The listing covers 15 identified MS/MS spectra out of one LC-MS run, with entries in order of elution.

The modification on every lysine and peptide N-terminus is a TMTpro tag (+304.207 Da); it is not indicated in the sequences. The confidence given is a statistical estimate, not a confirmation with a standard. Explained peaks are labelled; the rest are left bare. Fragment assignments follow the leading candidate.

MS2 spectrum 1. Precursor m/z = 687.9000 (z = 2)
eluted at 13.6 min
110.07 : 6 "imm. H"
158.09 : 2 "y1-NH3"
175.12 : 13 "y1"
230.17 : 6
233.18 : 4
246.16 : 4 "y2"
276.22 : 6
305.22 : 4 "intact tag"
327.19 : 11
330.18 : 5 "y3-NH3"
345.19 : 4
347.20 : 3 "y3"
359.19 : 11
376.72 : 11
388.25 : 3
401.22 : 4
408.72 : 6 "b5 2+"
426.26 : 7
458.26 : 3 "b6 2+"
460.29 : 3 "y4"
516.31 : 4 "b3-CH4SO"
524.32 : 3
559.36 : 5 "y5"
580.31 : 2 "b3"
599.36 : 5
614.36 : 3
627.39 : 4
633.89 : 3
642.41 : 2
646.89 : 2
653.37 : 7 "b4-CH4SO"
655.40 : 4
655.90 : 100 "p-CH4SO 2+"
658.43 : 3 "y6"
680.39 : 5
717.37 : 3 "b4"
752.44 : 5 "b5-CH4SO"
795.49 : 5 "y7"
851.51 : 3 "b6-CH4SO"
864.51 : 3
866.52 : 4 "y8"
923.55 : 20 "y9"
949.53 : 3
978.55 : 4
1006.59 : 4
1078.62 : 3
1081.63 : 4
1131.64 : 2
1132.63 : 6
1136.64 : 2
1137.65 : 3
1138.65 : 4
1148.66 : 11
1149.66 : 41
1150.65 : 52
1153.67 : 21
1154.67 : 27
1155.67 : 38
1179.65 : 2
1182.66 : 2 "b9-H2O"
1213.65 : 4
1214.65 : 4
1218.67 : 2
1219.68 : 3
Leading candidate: M[Oxidation]GAHVVLTAR
Assignment confidence: very strong
Also possible: nothing close
Calculated mass: 1373.7774 Da

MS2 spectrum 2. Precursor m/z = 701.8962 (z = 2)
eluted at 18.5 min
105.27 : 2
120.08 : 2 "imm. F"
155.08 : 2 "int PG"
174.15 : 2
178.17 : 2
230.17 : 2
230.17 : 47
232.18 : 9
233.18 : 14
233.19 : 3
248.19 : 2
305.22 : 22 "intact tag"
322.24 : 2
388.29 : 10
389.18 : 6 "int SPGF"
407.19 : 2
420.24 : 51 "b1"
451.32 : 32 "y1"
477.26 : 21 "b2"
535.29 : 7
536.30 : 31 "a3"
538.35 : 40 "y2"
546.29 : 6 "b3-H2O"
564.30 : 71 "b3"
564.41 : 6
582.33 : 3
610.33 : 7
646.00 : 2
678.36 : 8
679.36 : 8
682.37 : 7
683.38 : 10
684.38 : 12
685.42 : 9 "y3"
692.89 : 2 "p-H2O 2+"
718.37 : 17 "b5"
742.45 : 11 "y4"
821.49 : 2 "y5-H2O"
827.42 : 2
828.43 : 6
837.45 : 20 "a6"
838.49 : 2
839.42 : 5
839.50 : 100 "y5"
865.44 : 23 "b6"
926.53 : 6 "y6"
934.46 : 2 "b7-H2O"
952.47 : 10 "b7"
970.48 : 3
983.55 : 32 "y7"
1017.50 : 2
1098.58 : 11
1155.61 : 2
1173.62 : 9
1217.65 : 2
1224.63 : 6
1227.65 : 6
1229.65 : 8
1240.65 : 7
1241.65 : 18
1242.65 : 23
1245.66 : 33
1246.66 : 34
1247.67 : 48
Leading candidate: DGSPGFSK
Assignment confidence: very strong
Also possible: nothing close
Calculated mass: 1401.7749 Da

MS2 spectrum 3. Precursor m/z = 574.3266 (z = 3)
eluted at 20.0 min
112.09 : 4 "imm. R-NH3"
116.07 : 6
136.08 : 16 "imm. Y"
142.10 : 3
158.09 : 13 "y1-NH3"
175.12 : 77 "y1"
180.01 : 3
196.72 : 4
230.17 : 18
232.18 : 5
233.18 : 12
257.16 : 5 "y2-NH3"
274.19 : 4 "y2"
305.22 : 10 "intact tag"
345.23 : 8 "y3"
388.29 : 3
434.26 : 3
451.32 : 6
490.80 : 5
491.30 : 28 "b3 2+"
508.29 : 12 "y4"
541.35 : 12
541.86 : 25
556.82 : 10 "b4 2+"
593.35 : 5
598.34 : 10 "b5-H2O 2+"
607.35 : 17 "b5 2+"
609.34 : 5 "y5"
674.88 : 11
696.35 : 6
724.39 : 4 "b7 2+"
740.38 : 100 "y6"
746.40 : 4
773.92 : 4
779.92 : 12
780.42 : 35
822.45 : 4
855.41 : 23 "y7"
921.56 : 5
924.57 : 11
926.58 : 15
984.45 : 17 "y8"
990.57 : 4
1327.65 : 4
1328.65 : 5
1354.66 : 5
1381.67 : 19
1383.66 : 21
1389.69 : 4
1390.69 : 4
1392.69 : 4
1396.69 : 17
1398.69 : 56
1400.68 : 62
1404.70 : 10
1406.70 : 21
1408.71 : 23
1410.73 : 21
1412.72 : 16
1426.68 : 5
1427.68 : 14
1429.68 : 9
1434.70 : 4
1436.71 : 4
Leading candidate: KEDMTYAVR
Assignment confidence: very strong
Also possible: nothing close
Calculated mass: 1719.9475 Da

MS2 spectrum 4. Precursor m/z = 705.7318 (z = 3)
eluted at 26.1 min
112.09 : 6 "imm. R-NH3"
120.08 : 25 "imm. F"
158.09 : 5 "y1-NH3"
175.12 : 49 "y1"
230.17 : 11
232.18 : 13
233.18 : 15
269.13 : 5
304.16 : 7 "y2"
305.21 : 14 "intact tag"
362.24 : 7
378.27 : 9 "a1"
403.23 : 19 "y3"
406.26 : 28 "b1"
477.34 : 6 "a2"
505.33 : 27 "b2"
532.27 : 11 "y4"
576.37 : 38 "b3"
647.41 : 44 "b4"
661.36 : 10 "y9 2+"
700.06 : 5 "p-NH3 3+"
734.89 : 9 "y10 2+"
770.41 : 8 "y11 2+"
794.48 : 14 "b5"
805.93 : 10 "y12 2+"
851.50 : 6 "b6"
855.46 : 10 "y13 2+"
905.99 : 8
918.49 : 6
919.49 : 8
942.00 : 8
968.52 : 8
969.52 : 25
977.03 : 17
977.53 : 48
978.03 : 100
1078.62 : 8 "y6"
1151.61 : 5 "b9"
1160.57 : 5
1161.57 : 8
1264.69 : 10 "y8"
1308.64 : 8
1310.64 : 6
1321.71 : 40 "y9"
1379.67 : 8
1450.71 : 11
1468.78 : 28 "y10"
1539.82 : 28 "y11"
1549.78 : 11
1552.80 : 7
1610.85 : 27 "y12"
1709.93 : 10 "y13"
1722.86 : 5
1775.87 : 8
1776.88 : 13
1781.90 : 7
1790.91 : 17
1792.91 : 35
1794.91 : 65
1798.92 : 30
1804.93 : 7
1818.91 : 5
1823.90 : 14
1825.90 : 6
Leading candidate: TVAAFGGENKEVER
Assignment confidence: very strong
Also possible: nothing close
Calculated mass: 2114.1617 Da

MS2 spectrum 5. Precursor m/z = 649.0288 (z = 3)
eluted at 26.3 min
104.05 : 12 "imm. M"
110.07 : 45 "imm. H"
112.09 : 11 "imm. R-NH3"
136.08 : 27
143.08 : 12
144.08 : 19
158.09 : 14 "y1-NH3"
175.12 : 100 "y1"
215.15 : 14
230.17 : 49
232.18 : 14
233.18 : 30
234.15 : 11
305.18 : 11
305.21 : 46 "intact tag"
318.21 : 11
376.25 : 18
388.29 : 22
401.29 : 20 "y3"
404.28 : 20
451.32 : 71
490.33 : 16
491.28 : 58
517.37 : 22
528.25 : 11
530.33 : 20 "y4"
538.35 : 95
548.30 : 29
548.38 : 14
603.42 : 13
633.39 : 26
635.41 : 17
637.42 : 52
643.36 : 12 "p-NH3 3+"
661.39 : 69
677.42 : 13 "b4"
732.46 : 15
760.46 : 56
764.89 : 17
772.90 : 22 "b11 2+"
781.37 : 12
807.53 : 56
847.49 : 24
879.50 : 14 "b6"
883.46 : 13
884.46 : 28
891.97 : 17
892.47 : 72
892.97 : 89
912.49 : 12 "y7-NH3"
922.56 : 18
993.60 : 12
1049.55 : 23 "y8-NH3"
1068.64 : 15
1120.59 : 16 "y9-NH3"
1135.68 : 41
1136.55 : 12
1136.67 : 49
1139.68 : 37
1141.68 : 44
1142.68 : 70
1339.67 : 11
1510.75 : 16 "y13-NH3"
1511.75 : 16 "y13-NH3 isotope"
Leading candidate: ITASMAHNREELLR
Assignment confidence: strong
Also possible: nothing close
Calculated mass: 1944.0536 Da
Likely also present: ADGIVSK (2+), giving y1 451.32, b2 491.28, y2 538.35, b3 548.30, y3 637.42, b4 661.39, b5 760.46, y5 807.53, b6 847.49, y6 922.56

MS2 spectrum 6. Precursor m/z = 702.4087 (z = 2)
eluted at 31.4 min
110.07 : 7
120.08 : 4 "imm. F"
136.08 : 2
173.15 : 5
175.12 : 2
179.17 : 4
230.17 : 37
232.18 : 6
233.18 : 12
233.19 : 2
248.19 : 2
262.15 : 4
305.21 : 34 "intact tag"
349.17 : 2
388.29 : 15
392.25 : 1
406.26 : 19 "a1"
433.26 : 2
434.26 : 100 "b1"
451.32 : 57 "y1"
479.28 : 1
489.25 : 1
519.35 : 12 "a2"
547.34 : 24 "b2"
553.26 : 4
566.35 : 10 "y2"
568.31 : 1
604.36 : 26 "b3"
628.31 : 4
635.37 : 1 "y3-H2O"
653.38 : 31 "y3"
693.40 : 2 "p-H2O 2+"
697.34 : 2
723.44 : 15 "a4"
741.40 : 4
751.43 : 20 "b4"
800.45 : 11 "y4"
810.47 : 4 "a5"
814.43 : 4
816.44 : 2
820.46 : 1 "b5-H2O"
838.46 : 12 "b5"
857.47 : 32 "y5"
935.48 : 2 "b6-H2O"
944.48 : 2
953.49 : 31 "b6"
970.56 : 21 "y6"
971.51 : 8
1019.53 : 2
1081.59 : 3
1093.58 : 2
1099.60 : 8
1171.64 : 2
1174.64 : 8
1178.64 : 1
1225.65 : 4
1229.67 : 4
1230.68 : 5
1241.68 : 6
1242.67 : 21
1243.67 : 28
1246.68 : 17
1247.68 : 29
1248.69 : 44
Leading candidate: EIGFSDK
Assignment confidence: very strong
Also possible: nothing close
Calculated mass: 1402.7953 Da

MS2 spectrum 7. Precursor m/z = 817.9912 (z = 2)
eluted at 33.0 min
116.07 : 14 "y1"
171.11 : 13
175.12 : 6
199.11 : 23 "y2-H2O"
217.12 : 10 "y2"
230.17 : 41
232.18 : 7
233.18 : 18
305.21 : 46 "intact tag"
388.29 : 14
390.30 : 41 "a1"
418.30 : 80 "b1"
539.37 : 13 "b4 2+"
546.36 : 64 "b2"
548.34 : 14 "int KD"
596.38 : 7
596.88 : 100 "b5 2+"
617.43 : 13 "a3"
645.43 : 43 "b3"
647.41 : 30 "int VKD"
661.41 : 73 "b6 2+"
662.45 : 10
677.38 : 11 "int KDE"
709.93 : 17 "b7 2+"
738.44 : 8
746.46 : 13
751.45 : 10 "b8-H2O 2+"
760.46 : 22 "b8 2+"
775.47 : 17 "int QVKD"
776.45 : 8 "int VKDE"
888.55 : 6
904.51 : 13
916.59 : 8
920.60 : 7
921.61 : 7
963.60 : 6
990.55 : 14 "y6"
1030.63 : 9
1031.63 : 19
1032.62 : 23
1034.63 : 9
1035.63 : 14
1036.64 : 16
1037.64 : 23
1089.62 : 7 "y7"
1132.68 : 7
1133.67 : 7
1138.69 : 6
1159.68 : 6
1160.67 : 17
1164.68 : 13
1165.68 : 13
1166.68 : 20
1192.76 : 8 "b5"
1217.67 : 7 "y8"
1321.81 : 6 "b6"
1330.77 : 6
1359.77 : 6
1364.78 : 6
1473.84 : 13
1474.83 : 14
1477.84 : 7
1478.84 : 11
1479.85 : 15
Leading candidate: IQVKDEPTP
Assignment confidence: very strong
Also possible: nothing close
Calculated mass: 1633.9536 Da

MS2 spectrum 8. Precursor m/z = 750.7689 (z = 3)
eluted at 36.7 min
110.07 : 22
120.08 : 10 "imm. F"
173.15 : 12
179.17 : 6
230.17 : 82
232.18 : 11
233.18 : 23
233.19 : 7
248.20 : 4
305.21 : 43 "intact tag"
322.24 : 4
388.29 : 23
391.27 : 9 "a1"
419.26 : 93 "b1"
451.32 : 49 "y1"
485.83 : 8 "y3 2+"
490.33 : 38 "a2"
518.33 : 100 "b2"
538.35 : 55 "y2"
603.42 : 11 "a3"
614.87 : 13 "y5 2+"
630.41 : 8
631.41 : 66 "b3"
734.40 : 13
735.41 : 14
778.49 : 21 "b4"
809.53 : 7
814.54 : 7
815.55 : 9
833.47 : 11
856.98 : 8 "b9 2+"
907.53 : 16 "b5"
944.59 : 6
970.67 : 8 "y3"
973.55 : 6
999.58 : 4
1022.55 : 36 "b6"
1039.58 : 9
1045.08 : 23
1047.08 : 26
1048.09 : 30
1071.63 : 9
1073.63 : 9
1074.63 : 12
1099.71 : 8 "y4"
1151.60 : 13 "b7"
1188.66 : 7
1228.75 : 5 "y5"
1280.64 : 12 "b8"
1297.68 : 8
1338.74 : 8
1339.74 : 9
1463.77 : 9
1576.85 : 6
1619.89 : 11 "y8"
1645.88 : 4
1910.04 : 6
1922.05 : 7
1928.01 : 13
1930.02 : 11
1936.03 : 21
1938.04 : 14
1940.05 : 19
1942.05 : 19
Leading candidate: NVIFEDEEKSK
Assignment confidence: very strong
Also possible: nothing close
Calculated mass: 2249.2725 Da

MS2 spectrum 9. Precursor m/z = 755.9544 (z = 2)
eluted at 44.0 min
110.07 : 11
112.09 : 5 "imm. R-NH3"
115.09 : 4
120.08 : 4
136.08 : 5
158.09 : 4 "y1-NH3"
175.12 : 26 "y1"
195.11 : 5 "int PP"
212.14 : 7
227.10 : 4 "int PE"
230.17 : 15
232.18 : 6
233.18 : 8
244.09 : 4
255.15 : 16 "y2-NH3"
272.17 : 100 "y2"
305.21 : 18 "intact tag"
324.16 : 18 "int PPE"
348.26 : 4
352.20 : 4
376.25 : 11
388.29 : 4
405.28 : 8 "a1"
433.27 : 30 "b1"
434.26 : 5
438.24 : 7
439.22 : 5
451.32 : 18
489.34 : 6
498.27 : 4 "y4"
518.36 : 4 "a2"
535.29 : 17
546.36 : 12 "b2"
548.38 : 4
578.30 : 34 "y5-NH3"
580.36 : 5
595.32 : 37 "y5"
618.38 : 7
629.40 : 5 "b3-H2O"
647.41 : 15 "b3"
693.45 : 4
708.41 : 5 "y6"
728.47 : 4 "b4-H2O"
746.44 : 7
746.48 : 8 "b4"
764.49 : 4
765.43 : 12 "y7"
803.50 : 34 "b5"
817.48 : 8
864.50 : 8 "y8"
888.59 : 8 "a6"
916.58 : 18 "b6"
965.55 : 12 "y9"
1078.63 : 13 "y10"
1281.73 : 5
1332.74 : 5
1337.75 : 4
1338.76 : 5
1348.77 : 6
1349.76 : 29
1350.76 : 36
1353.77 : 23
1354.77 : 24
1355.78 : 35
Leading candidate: QLTVGLPPEPR
Assignment confidence: very strong
Also possible: nothing close
Calculated mass: 1509.8840 Da

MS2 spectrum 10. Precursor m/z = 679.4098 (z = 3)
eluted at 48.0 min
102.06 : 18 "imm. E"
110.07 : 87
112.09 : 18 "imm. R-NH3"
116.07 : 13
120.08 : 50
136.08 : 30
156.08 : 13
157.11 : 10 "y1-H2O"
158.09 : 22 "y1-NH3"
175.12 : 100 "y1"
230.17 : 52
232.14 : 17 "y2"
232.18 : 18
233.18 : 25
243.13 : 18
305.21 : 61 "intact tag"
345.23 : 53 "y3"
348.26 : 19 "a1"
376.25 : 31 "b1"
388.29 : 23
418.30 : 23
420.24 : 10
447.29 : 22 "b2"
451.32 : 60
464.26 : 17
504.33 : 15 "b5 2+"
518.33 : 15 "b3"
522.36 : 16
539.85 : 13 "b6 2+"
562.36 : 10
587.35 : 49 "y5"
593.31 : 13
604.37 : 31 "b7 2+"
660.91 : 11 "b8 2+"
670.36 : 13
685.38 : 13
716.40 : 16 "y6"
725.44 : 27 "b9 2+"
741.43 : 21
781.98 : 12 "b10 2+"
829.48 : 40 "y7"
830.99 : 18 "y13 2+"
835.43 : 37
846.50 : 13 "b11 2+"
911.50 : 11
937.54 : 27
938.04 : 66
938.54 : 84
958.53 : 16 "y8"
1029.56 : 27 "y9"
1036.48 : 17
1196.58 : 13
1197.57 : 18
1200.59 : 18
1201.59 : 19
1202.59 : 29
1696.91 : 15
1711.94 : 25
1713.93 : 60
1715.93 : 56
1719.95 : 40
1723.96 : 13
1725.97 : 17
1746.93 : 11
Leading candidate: AAAGKAELELELGR
Assignment confidence: very strong
Also possible: nothing close
Calculated mass: 2035.1923 Da

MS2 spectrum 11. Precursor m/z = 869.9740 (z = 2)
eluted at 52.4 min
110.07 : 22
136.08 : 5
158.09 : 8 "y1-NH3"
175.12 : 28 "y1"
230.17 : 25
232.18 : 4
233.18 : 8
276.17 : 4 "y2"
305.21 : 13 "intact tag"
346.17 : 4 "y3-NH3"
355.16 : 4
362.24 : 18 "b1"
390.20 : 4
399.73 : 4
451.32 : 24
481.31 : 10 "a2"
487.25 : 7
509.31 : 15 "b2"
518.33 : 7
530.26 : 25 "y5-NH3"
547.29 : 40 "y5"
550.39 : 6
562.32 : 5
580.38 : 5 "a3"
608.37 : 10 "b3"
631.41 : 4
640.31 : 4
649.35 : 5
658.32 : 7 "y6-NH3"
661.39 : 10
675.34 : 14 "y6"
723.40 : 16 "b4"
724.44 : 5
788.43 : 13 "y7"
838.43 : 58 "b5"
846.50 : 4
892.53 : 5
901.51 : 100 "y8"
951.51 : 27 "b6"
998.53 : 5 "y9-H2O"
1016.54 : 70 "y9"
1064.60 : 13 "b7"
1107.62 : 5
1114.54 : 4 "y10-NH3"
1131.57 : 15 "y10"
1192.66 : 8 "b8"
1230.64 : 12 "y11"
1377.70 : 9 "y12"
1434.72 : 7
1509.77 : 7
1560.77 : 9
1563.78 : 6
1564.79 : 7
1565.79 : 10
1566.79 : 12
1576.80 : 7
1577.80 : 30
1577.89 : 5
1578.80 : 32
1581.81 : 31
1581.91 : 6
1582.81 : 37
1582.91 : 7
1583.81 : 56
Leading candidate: GFVDDIIQPSSTR
Assignment confidence: very strong
Also possible: nothing close
Calculated mass: 1737.9222 Da

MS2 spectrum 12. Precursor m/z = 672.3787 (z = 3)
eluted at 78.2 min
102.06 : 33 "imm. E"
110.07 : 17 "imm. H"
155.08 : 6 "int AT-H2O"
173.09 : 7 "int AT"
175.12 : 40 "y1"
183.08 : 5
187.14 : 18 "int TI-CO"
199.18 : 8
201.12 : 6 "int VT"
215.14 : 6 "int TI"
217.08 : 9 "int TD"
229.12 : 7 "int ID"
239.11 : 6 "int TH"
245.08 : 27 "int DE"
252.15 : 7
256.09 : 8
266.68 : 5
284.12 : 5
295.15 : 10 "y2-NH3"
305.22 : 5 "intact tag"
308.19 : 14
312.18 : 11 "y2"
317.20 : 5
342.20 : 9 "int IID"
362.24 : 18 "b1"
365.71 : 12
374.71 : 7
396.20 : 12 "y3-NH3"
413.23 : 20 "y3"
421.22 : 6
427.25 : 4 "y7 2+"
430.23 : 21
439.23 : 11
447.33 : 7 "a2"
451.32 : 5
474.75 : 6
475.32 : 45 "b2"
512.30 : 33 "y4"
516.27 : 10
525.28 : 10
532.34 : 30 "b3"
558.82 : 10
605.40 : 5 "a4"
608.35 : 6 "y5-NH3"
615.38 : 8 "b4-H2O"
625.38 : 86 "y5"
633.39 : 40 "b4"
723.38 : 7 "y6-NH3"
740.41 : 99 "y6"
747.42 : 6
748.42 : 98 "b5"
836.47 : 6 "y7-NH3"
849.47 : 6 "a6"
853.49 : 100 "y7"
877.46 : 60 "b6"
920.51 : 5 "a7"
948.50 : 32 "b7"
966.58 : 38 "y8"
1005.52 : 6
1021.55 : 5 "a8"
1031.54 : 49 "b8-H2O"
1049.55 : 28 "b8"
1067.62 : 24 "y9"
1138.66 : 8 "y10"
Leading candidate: GIGTDEATIIDIVTHR
Assignment confidence: very strong
Also possible: nothing close
Calculated mass: 2014.1020 Da

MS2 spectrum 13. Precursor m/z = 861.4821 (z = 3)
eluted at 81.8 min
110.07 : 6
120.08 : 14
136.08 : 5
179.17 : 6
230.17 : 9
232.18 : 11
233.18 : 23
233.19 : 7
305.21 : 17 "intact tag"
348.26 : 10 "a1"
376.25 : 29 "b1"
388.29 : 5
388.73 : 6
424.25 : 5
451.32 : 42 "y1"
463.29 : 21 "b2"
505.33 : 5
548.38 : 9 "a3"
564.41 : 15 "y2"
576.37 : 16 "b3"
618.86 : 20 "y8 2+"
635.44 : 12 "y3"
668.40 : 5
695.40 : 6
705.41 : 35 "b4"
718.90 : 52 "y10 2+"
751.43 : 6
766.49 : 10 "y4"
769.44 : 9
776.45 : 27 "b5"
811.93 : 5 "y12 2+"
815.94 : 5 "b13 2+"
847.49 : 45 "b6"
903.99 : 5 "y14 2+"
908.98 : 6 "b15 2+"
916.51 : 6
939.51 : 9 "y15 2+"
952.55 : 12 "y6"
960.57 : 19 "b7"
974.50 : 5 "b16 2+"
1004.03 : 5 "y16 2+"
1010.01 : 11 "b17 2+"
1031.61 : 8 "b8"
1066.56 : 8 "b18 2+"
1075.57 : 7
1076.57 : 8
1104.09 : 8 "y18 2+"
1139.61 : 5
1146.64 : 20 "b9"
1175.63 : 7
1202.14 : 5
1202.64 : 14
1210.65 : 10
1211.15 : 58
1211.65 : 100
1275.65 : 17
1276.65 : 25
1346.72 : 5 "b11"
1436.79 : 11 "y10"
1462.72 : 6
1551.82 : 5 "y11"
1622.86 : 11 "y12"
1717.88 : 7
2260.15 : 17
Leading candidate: ASLEAAIADAEQRGEMAIK
Assignment confidence: very strong
Also possible: nothing close
Calculated mass: 2581.4031 Da

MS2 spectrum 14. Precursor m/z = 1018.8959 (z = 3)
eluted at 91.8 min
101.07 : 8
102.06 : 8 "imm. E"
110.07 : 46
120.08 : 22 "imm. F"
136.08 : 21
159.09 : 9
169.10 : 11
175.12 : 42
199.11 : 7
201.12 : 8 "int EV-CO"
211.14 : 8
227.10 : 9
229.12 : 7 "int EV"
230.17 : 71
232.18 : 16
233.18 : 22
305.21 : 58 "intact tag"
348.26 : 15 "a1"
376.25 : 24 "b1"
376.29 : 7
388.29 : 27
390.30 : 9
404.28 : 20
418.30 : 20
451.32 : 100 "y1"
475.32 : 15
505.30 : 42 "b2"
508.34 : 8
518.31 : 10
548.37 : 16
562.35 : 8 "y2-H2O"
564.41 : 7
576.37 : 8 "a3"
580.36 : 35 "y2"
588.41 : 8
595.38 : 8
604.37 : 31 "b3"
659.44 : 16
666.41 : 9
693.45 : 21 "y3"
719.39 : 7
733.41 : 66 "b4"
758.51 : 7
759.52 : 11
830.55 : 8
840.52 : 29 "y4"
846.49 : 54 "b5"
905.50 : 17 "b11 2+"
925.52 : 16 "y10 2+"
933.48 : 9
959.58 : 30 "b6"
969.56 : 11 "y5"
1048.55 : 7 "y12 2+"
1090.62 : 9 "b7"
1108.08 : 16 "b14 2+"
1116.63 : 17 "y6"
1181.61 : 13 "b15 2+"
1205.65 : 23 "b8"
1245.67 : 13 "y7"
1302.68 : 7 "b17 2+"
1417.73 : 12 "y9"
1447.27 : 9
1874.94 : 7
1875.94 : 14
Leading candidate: AEVELIMDKGDEFEFLEK
Assignment confidence: very strong
Also possible: nothing close
Calculated mass: 3053.6453 Da

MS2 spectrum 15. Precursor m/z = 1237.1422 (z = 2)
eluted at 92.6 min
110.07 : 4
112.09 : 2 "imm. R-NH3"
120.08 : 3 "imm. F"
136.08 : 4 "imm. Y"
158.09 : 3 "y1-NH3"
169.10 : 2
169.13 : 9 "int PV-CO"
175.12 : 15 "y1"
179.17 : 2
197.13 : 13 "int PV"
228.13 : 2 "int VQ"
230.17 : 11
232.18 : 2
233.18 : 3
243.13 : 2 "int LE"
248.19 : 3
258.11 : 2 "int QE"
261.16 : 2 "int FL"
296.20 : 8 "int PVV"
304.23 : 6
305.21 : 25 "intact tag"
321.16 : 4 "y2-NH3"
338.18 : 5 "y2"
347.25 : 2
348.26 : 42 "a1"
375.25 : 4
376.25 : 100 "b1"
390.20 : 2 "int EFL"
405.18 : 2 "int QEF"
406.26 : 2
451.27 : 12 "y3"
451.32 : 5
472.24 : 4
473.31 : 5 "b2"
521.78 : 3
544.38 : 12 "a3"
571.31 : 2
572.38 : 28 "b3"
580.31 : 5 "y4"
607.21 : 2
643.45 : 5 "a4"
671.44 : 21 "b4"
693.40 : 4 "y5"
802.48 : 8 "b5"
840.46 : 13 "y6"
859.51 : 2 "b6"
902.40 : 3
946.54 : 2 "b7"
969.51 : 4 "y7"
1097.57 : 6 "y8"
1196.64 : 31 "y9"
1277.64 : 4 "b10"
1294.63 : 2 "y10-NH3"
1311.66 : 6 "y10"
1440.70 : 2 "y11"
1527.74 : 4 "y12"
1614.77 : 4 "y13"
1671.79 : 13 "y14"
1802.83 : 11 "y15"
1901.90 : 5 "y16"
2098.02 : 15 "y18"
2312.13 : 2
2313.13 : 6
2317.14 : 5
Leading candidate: APVVMGSSEDVQEFLEIYR
Assignment confidence: very strong
Also possible: nothing close
Calculated mass: 2472.2531 Da

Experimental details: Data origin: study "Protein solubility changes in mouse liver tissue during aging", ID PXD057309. The sample analysed here came from Mus musculus. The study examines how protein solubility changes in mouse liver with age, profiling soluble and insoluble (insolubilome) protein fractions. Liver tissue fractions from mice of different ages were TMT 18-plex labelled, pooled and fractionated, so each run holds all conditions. The sample: run type: fraction series; material: liver; fraction: 40. The proteins had been digested by trypsin. The instrument in this experiment was Orbitrap Exploris 480; ions were fragmented by HCD.